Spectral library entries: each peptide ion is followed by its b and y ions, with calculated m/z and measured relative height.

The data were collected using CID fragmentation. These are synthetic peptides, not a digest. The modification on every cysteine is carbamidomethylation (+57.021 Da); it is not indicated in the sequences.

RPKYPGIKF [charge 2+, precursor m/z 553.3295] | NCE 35
166.086 <20> [y(1)], 254.161 <60> [b(2)], 294.181 <100> [y(2)], 382.256 <20> [b(3)],
407.265 <90> [y(3)], 426.753 <20> [y(7)(2+)], 464.287 <20> [y(4)], 470.790 <1000> [b(8)(2+)],
475.279 <20> [y(8)(2+)], 545.319 <650> [b(4)], 561.340 <30> [y(5)], 642.372 <30> [b(5)],
699.394 <40> [b(6)], 724.403 <20> [y(6)], 812.478 <410> [b(7)], 852.498 <30> [y(7)],
940.573 <30> [b(8)], 949.551 <20> [y(8)]

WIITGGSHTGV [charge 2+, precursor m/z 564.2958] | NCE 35
276.155 <30> [y(3)], 300.171 <500> [b(2)], 413.255 <180> [b(3)], 414.714 <50> [y(9)(2+)],
477.246 <30> [b(9)(2+)], 500.246 <30> [y(5)], 505.756 <50> [b(10)(2+)], 514.302 <120> [b(4)],
557.268 <40> [y(6)], 614.289 <290> [y(7)], 628.345 <10> [b(6)], 715.377 <540> [b(7)],
828.421 <1000> [y(9)], 852.436 <30> [b(8)], 941.505 <20> [y(10)]

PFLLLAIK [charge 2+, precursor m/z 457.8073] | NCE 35
147.113 <30> [y(1)], 245.128 <370> [b(2)], 260.197 <30> [y(2)], 331.234 <50> [y(3)],
358.213 <150> [b(3)], 409.281 <10> [y(7)(2+)], 444.318 <110> [y(4)], 471.297 <40> [b(4)],
557.402 <260> [y(5)], 584.381 <40> [b(5)], 655.418 <120> [b(6)], 670.486 <1000> [y(6)],
768.502 <40> [b(7)], 817.555 <270> [y(7)]

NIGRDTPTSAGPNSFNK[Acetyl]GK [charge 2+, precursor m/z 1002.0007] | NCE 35
285.156 <20> [b(3)], 374.240 <180> [y(3)], 441.257 <100> [b(4)], 471.736 <140> [b(9)(2+)],
488.283 <210> [y(4)], 507.254 <10> [b(10)(2+)], 531.272 <10> [y(10)(2+)], 535.765 <20> [b(11)(2+)],
556.284 <790> [b(5)], 574.788 <70> [y(11)(2+)], 625.312 <40> [y(12)(2+)], 635.351 <170> [y(5)],
641.313 <100> [b(13)(2+)], 657.331 <500> [b(6)], 673.839 <50> [y(13)(2+)], 684.829 <80> [b(14)(2+)],
722.383 <380> [y(6)], 724.362 <130> [y(14)(2+)], 754.384 <20> [b(7)], 758.363 <40> [b(15)(2+)],
815.384 <50> [b(16)(2+)], 836.426 <90> [y(7)], 855.432 <360> [b(8)], 859.926 <120> [y(16)(2+)],
888.437 <1000> [y(17)(2+)], 900.437 <180> [b(17)(2+)], 928.948 <70> [b(18)(2+)], 933.479 <510> [y(8)],
942.464 <370> [b(9)], 944.979 <290> [y(18)(2+)], 990.500 <840> [y(9)], 1013.501 <580> [b(10)],
1061.537 <350> [y(10)], 1070.522 <450> [b(11)], 1148.569 <270> [y(11)], 1167.575 <80> [b(12)],
1249.617 <120> [y(12)], 1281.618 <210> [b(13)], 1346.670 <520> [y(13)], 1368.650 <170> [b(14)],
1447.718 <550> [y(14)], 1515.719 <240> [b(15)], 1562.745 <90> [y(15)], 1629.762 <240> [b(16)],
1775.867 <30> [y(17)], 1799.867 <70> [b(17)], 1856.889 <30> [b(18)]

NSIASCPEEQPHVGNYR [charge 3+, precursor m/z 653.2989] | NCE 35
202.082 <10> [b(2)], 315.166 <140> [b(3)], 386.203 <50> [b(4)], 421.717 <20> [y(7)(2+)],
473.235 <20> [b(5)], 485.746 <20> [y(8)(2+)], 509.247 <20> [y(4)], 550.268 <20> [y(9)(2+)],
633.266 <40> [b(6)], 663.315 <240> [y(11)(2+)], 743.331 <180> [y(12)(2+)], 786.847 <460> [y(13)(2+)],
822.365 <1000> [y(14)(2+)], 842.427 <30> [y(7)], 878.907 <200> [y(15)(2+)]

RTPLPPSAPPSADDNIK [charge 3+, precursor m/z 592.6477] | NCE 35
283.176 <10> [b(5)(2+)], 355.209 <20> [b(3)], 375.219 <10> [b(7)(2+)], 410.737 <180> [b(8)(2+)],
430.211 <10> [y(8)(2+)], 459.264 <150> [b(9)(2+)], 468.293 <120> [b(4)], 478.738 <1000> [y(9)(2+)],
489.267 <20> [y(4)], 514.256 <70> [y(10)(2+)], 551.306 <40> [b(11)(2+)], 557.772 <30> [y(11)(2+)],
565.346 <40> [b(5)], 586.825 <80> [b(12)(2+)], 604.294 <10> [y(5)], 644.338 <20> [b(13)(2+)],
654.825 <110> [y(13)(2+)], 662.398 <10> [b(6)], 675.331 <20> [y(6)], 711.367 <40> [y(14)(2+)],
749.430 <60> [b(7)], 758.873 <40> [b(15)(2+)], 759.894 <20> [y(15)(2+)], 762.363 <20> [y(7)],
815.415 <30> [b(16)(2+)], 820.468 <530> [b(8)], 859.416 <150> [y(8)], 956.468 <260> [y(9)]

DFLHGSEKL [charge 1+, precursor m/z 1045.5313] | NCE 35
476.271 <10> [y(4)], 513.246 <120> [b(4)], 533.293 <100> [y(5)], 570.267 <150> [b(5)],
657.299 <120> [b(6)], 670.352 <230> [y(6)], 783.436 <100> [y(7)], 786.342 <480> [b(7)],
914.437 <1000> [b(8)], 930.504 <880> [y(8)]

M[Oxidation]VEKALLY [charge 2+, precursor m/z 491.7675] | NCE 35
182.081 <510> [y(1)], 247.111 <70> [b(2)], 252.628 <30> [b(4)(2+)], 295.165 <310> [y(2)],
344.689 <60> [b(6)(2+)], 376.154 <40> [b(3)], 401.231 <380> [b(7)(2+)], 408.249 <20> [y(3)],
418.250 <10> [y(7)(2+)], 479.286 <30> [y(4)], 504.249 <10> [b(4)], 575.286 <30> [b(5)],
607.381 <30> [y(5)], 688.370 <370> [b(6)], 736.424 <220> [y(6)], 801.454 <1000> [b(7)],
835.492 <10> [y(7)]

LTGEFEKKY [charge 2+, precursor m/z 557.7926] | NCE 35
182.081 <160> [y(1)], 215.139 <90> [b(2)], 272.160 <50> [b(3)], 310.176 <90> [y(2)],
357.695 <30> [y(5)(2+)], 401.203 <30> [b(4)], 403.208 <10> [b(7)(2+)], 438.271 <190> [y(3)],
450.727 <380> [y(7)(2+)], 467.256 <290> [b(8)(2+)], 501.251 <310> [y(8)(2+)], 548.271 <1000> [b(5)],
567.314 <20> [y(4)], 677.314 <100> [b(6)], 714.382 <120> [y(5)], 805.409 <70> [b(7)],
843.425 <20> [y(6)], 900.446 <250> [y(7)], 933.504 <310> [b(8)], 1001.494 <40> [y(8)]

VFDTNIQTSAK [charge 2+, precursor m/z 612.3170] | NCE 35
218.150 <49> [y(2)], 247.144 <268> [b(2)], 305.182 <73> [y(3)], 362.171 <122> [b(3)],
406.230 <268> [y(4)], 463.219 <98> [b(4)], 489.249 <122> [y(9)(2+)], 534.288 <415> [y(5)],
562.783 <268> [y(10)(2+)], 577.262 <244> [b(5)], 647.372 <195> [y(6)], 690.346 <171> [b(6)],
761.415 <195> [y(7)], 818.404 <98> [b(7)], 862.463 <268> [y(8)], 919.452 <73> [b(8)],
977.490 <1000> [y(9)], 1077.521 <146> [b(10)], 1124.558 <49> [y(10)]

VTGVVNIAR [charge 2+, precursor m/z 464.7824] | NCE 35
175.119 <60> [y(1)], 201.123 <270> [b(2)], 246.156 <90> [y(2)], 258.145 <90> [b(3)],
286.679 <50> [y(5)(2+)], 357.213 <330> [b(4)], 359.240 <80> [y(3)], 364.724 <80> [y(7)(2+)],
415.248 <260> [y(8)(2+)], 456.282 <620> [b(5)], 473.283 <280> [y(4)], 570.325 <20> [b(6)],
572.352 <790> [y(5)], 671.420 <60> [y(6)], 683.409 <40> [b(7)], 728.441 <1000> [y(7)],
754.446 <40> [b(8)], 829.489 <80> [y(8)]

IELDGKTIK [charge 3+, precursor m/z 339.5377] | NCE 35
147.113 <20> [y(1)], 243.134 <240> [b(2)], 273.684 <1000> [y(5)(2+)], 356.218 <10> [b(3)],
361.245 <30> [y(3)], 379.208 <10> [b(7)(2+)], 387.740 <480> [y(7)(2+)], 452.261 <440> [y(8)(2+)],
471.245 <230> [b(4)], 546.361 <20> [y(5)], 661.388 <10> [y(6)]

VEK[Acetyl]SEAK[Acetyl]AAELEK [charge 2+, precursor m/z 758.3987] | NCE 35
229.118 <30> [b(2)], 276.155 <120> [y(2)], 330.682 <10> [y(6)(2+)], 343.671 <10> [b(6)(2+)],
389.239 <360> [y(3)], 399.224 <390> [b(3)], 415.735 <130> [y(7)(2+)], 428.724 <40> [b(7)(2+)],
451.253 <40> [y(8)(2+)], 464.243 <10> [b(8)(2+)], 486.256 <120> [b(4)], 499.761 <60> [b(9)(2+)],
515.774 <30> [y(9)(2+)], 518.282 <490> [y(4)], 559.290 <10> [y(10)(2+)], 564.283 <10> [b(10)(2+)],
589.319 <530> [y(5)], 615.298 <210> [b(5)], 620.825 <60> [b(11)(2+)], 644.343 <1000> [y(11)(2+)],
660.356 <770> [y(6)], 685.346 <140> [b(12)(2+)], 686.336 <280> [b(6)], 708.864 <190> [y(12)(2+)],
830.462 <480> [y(7)], 856.441 <350> [b(7)], 901.499 <600> [y(8)], 927.478 <340> [b(8)],
998.515 <450> [b(9)], 1030.542 <380> [y(9)], 1117.573 <900> [y(10)], 1127.558 <510> [b(10)],
1240.642 <340> [b(11)], 1287.679 <140> [y(11)], 1369.685 <320> [b(12)]